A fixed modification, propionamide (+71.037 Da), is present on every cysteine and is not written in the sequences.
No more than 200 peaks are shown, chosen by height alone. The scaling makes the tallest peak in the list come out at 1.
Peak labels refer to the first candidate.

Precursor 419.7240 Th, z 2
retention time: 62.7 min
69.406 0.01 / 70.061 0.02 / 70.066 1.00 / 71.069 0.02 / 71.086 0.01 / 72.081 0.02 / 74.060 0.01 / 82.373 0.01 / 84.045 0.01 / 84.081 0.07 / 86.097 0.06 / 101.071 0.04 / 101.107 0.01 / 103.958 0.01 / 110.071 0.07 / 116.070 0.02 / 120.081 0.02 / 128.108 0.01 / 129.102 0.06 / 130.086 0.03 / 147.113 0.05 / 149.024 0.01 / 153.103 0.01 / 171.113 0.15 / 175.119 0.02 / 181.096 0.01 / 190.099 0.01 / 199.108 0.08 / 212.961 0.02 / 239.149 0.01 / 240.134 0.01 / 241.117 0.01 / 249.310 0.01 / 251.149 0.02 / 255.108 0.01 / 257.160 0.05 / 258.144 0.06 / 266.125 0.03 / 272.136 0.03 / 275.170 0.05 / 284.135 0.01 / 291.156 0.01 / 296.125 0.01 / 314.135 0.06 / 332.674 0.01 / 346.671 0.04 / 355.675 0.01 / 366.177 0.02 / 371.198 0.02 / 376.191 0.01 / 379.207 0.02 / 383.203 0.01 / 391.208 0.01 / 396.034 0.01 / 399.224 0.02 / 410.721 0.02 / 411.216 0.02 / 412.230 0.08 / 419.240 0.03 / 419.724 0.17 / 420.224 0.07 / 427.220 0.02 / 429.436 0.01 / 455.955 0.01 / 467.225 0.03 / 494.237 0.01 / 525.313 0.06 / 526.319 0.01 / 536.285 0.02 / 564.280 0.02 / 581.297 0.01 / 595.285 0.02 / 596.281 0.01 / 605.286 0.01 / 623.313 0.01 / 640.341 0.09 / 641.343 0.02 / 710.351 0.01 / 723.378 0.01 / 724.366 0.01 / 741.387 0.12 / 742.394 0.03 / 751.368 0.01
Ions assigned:
m/z 70.066: Imm-P
m/z 71.069: Imm-P isotope
m/z 74.060: Imm-T
m/z 84.045: Imm-Q-NH3
m/z 84.081: Imm-K-NH3
m/z 86.097: Imm-L/I
m/z 101.071: Imm-Q
m/z 101.107: Imm-K
m/z 110.071: Imm-H
m/z 129.102: y1-H2O
m/z 130.086: y1-NH3
m/z 147.113: y1
m/z 171.113: a2
m/z 181.096: b2-H2O
m/z 199.108: b2
m/z 251.149: internal IH
m/z 257.160: y2-H2O
m/z 258.144: y2-NH3
m/z 266.125: internal HQ
m/z 275.170: y2
m/z 296.125: b3-H2O
m/z 314.135: b3
m/z 346.671: b6++
m/z 366.177: internal DIH
m/z 371.198: y6++
m/z 379.207: internal IHQ
m/z 399.224: a4
m/z 410.721: p-H2O++
m/z 412.230: y3
m/z 419.724: p++
m/z 420.224: p++ isotope
m/z 427.220: b4
m/z 467.225: internal TDIH
m/z 494.237: internal DIHQ
m/z 525.313: y4
m/z 526.319: y4 isotope
m/z 536.285: a5
m/z 564.280: b5
m/z 623.313: y5-NH3
m/z 640.341: y5
m/z 641.343: y5 isotope
m/z 723.378: y6-H2O
m/z 724.366: y6-NH3
m/z 741.387: y6
m/z 742.394: y6 isotope
Possible peptides:
  PTDIHQK (very high, 99%)
PTMs: none
Chemical formula: C36H59N11O12
Calculated mass: 837.4345 Da
Precursor mass error: -1.2 ppm
Bonds covered: 6 of 6
Protein's organism: Bos taurus
Termini: one end was not made by the enzyme

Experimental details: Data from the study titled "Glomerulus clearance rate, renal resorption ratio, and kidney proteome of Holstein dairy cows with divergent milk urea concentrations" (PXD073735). The specimen is from Bos taurus. Peptides were produced with trypsin as the protease. What were the spectra measured on? Q Exactive HF.